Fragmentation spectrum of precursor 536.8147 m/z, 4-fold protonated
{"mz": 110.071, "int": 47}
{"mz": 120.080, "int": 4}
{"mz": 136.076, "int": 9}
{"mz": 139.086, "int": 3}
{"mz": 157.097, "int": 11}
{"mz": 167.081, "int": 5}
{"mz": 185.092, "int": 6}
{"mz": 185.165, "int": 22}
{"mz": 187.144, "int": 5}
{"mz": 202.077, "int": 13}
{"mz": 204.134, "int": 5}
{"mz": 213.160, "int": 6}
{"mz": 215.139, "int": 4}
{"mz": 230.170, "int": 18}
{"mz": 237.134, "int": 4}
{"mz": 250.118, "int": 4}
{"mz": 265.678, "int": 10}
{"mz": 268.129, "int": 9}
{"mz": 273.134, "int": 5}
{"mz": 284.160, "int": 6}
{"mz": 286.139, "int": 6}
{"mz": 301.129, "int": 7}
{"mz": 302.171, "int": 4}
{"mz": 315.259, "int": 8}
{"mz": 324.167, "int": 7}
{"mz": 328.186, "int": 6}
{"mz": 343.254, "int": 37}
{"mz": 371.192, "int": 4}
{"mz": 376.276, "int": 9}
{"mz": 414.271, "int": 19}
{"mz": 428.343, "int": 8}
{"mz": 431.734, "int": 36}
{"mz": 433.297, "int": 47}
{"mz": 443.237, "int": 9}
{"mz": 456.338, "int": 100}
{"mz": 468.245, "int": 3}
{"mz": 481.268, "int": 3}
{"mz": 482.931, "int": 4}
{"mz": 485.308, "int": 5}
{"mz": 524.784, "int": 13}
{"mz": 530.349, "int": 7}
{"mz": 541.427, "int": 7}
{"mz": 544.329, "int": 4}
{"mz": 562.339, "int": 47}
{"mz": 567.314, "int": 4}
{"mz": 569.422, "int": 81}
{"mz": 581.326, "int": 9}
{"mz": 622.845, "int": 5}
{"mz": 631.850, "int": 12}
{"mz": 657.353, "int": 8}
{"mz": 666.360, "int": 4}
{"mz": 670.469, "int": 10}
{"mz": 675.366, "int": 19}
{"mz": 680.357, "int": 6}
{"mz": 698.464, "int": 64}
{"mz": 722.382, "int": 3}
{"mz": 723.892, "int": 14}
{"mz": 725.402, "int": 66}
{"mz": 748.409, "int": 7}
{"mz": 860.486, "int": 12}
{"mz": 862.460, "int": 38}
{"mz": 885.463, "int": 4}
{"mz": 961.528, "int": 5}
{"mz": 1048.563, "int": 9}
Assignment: not identified
Neutral mass: 2143.230 Da

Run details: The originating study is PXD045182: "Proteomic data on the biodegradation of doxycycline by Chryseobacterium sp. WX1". The material is from Chryseobacterium sp. P567. Experimental condition: strain: WX1; material: cells; time: 24 h; medium: doxycycline degradation medium. The proteins had been digested by trypsin. Instrument: Orbitrap Exploris 480, HCD.